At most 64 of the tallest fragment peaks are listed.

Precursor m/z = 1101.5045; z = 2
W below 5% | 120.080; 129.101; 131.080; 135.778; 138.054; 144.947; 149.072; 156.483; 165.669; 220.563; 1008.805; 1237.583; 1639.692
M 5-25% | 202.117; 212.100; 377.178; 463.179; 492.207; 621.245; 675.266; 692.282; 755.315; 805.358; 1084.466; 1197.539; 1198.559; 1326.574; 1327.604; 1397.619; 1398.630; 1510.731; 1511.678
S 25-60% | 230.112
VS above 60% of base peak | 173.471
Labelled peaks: y9 1084.466, y10 1197.539, y11 1326.574, y12 1397.619, y13 1510.731, b2 230.112, b3 377.178, b4 492.207, b5 621.245, b6 692.282, b7 805.358, y1-H2O 129.101, b2-H2O 212.100, a1 131.080, a2 202.117, int(AFDE) 463.179, imm F 120.080, y12 13C 1398.630
Ranking: {"(+57.02)-TAFDEAIAELDSLNEESYK": 0.40}
Precursor neutral mass: 2200.994 Da

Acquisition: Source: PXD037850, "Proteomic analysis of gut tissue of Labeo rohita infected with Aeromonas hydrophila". Sample: Labeo rohita. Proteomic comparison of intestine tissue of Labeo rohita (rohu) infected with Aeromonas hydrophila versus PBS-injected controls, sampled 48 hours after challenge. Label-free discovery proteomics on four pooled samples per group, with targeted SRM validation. Recorded for this sample: material: intestine tissue; treatment: vehicle (PBS injection); time: 48 hours post infection. Cleavage enzyme: trypsin. Fragmentation: HCD; instrument: Orbitrap Fusion.